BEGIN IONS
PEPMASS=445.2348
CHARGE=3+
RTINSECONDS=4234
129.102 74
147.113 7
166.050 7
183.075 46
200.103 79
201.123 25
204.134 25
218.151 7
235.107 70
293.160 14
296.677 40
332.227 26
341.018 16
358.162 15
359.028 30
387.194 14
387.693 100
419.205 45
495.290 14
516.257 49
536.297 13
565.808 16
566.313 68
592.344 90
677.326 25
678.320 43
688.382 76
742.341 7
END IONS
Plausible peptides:
  DFRPPEPYKGK (0.99)
Calculated mass: 1332.6826 Da
Precursor neutral mass: 1332.683 Da
Peak labels: 147.113 is y1 | 204.134 is y2 | 332.227 is y3 | 495.290 is y4 | 592.344 is y5 | 296.677 is y5++ | 536.297 is y9++ | 419.205 is b3 | 516.257 is b4 | 742.341 is b6 | 129.102 is y1-H2O | 235.107 is a2

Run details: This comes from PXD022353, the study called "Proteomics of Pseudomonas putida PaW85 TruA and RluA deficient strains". Taxonomy: Pseudomonas putida KT2440. The proteins were cleaved with trypsin. These spectra were measured on LTQ Orbitrap XL.